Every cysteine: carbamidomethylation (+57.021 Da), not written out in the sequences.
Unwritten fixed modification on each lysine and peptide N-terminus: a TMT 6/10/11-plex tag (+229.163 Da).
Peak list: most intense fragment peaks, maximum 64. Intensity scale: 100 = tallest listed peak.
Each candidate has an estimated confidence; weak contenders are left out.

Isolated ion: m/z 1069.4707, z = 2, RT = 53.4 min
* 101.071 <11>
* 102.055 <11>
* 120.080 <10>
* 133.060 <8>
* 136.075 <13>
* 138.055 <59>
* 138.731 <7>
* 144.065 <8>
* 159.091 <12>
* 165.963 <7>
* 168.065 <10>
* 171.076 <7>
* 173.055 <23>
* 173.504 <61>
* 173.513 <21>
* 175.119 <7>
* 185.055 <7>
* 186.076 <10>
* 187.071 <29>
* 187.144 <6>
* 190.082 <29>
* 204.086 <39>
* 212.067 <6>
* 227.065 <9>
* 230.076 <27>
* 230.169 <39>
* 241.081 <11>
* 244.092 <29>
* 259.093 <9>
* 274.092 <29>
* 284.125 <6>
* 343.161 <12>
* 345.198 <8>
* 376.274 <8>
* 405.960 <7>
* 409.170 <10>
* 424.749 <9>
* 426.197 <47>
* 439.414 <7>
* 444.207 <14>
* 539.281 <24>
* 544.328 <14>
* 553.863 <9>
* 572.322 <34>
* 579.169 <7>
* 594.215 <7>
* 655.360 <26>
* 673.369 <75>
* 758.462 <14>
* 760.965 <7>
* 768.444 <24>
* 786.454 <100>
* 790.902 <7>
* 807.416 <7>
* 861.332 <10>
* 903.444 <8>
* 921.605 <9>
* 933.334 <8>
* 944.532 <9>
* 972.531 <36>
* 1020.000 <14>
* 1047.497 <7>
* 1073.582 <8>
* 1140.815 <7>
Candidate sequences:
1) DNLTLWTSDQQDDDGGE 0.80
Peak labels: 101.07 immonium Q; 102.06 immonium E; 159.09 immonium W; 187.07 y2-18; 230.08 internal DGG; 230.17 tag ion; 244.09 y3-18; 345.20 b1; 544.33 a3; 572.32 b3; 655.36 b4-18; 673.37 b4; 758.46 a5; 768.44 b5-18; 786.45 b5; 944.53 a6; 972.53 b6; 1073.58 b7

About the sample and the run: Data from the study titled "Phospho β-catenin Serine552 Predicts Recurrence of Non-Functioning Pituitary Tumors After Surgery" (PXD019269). Organism of origin: Homo sapiens. SDS lysis of frozen tumour tissue, pooling per subgroup, trypsin digestion, TMT 4-plex labelling, basic pH RP fractionation into 12 fractions, TiO2 phosphopeptide enrichment; nanoLC-MS/MS on Orbitrap Fusion/Velos, HCD, data-dependent. Conditions of this sample: material: pituitary tumour tissue; clinical group: non-functioning pituitary tumour; extract: TiO2 phosphopeptide enrichment; tmt channels: non-invasive/non-recurrent (126), invasive (127, 129), recurrent (130); fraction: bRPLC fraction 11. For digestion, trypsin was used. MS/MS fragmentation: HCD.